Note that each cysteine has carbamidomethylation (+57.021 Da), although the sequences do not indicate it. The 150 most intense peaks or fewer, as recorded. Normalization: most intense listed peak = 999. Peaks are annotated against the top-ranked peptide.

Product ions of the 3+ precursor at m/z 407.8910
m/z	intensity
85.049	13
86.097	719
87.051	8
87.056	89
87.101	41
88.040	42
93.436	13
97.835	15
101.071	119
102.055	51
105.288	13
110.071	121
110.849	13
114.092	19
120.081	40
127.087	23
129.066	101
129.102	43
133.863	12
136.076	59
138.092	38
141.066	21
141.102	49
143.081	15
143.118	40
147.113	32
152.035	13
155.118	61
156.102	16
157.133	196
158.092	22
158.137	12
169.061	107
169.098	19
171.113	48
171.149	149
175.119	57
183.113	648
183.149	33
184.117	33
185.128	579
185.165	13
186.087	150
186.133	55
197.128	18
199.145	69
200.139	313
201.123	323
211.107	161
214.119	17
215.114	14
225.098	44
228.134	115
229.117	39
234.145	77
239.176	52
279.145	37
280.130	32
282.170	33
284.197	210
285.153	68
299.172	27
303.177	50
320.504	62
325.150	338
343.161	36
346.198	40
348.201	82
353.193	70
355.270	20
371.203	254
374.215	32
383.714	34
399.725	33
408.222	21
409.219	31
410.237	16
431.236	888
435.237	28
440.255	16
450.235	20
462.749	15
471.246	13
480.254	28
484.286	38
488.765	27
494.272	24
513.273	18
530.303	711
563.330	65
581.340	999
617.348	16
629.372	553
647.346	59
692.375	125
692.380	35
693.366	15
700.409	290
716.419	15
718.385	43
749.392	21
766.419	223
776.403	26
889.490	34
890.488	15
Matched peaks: 147.113 is y1; 234.145 is y2; 371.203 is y3; 484.286 is y4; 581.340 is y5; 766.419 is y7; 383.714 is y7++; 440.255 is y8++; 229.117 is b2; 343.161 is b3; 129.102 is y1-H2O; 353.193 is y3-H2O; 563.330 is y5-H2O; 282.170 is y5-H2O++; 692.375 is y6-NH3; 346.198 is y6-H2O++; 749.392 is y7-NH3; 488.765 is y9-NH3++; 211.107 is b2-H2O; 325.150 is b3-H2O; 102.055 is a1; 201.123 is a2; 285.153 is int. NLG; 299.172 is int. LGQ; 348.201 is int. PIH; 435.237 is int. PIHS; 86.097 is immonium L/I; 87.056 is immonium N; 101.071 is immonium Q; 110.071 is immonium H; 87.101 is immonium L/I isotope
Rank 1: EVNLGQPIHSK - very high, 99%
Elemental formula: C53H88N16O17
Theoretical neutral mass: 1220.6513 Da
Precursor mass error: -0.1 ppm
Share of listed intensity explained: 39%
Backbone bonds with an ion: 8 of 10
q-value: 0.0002

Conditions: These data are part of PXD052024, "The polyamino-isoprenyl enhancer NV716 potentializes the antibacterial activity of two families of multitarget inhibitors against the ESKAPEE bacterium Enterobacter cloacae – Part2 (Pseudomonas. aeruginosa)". This sample is of Pseudomonas aeruginosa BWHPSA046 origin. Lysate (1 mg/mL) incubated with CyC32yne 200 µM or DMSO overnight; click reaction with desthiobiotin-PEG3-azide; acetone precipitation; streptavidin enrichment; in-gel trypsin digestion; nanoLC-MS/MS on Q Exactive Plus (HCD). Conditions of this sample: strain: PAO1; material: total cell lysate; extract: streptavidin enrichment of desthiobiotin-clicked proteins. Proteolysis was carried out with trypsin. Mass spectrometer: Q Exactive Plus. Charge deconvolution was applied to those fragments whose charge was readable.